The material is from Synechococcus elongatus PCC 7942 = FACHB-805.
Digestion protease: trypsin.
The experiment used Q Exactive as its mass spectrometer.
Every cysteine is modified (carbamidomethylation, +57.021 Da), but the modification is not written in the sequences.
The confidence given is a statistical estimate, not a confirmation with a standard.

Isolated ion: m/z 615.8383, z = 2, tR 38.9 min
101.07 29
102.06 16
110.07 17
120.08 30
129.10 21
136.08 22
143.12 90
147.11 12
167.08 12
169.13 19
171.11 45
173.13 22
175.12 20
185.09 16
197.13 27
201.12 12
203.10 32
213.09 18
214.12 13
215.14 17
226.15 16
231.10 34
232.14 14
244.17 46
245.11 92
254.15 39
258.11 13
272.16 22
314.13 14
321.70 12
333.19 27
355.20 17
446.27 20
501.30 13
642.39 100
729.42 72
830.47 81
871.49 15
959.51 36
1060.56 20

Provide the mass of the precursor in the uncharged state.
1229.662 Da, from (m/z − 1.00728) × 2.

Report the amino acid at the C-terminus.
R = arginine.

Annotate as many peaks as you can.
y_1 175.12; y_2 232.14; y_3 333.19; y_4 446.27; y_6 642.39; y_6(2+) 321.70; y_7 729.42; y_8 830.47; y_9 959.51; y_10 1060.56; b_2 171.11; b_3 272.16; b_3-18 254.15; a_2 143.12; a_3 244.17; internal SP-18 167.08; internal PV-28 169.13; internal SP 185.09; internal PV 197.13; internal TE-28 203.10; internal TE-18 213.09; internal LT 215.14; internal TE 231.10; immonium E 102.06

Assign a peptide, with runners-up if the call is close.
GLTETSPVLTGR
Posterior probability: 99%

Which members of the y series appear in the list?
y1, y2, y3, y4, y6, y7, y8, y9 and y10.

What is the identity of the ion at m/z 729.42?
The signal at m/z 729.42 is annotated y_7: the last 7 residues (SPVLTGR), charge 1+.